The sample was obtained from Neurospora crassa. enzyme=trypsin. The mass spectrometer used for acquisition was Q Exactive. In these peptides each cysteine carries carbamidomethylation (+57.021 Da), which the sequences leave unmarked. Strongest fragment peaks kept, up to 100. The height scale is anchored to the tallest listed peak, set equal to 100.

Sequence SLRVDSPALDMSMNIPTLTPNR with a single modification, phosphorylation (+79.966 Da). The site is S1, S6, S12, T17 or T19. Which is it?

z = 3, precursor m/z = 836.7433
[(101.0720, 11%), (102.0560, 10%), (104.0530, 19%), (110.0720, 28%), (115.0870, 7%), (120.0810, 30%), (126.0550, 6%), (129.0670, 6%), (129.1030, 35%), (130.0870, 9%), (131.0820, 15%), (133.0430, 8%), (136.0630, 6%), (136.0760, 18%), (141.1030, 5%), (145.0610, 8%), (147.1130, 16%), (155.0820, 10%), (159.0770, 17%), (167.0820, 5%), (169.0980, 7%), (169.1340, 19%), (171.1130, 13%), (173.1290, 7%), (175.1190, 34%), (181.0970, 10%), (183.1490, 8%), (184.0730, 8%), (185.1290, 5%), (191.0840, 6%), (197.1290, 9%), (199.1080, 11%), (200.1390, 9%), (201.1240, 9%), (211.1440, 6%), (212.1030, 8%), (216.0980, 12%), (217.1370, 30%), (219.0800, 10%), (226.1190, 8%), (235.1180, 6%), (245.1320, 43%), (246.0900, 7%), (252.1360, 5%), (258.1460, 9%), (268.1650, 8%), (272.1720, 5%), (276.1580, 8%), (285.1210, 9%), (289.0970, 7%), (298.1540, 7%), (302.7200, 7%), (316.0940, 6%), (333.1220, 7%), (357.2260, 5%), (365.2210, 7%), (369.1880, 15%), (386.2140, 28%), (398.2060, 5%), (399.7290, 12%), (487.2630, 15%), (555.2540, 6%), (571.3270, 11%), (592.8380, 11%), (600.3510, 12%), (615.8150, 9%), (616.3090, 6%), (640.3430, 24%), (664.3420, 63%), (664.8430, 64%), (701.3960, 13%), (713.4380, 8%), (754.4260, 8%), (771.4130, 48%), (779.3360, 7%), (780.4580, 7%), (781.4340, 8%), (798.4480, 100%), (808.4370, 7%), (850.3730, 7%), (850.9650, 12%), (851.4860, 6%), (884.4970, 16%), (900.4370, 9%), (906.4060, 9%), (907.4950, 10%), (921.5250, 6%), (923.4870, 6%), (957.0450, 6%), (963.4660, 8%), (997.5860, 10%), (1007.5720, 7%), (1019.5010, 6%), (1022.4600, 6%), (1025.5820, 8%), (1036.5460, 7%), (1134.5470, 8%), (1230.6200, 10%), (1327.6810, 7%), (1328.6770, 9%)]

It sits on S6: SLRVDS[Phospho]PALDMSMNIPTLTPNR. When tested against b2+ at 201.1240, b3+ at 357.2260 and b5+ at 571.3270, the placement at S6 holds and the placement at S1 does not. Compatible with b8+ at 906.4060 and b9+ at 1019.5010: S6. Not compatible: S12. S6 accounts for y7++ at 399.7290, y6+ at 701.3960 and y7+ at 798.4480, which T17 cannot do.

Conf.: 90%
Fragment matches: 104.0530 (imm M), 173.1290 (a2+), 175.1190 (y1+), 201.1240 (b2+), 333.1220 (int(SMN)), 357.2260 (b3+), 369.1880 (y3-NH3+), 386.2140 (y3+), 399.7290 (y7++), 487.2630 (y4+), 571.3270 (b5+), 600.3510 (y5+), 640.3430 (b6-H3PO4+), 701.3960 (y6+), 781.4340 (y7-NH3+), 798.4480 (y7+), 808.4370 (b8-H3PO4+), 906.4060 (b8+), 921.5250 (b9-H3PO4+), 1007.5720 (y9-H2O+), 1019.5010 (b9+), 1025.5820 (y9+), 1036.5460 (b10-H3PO4+)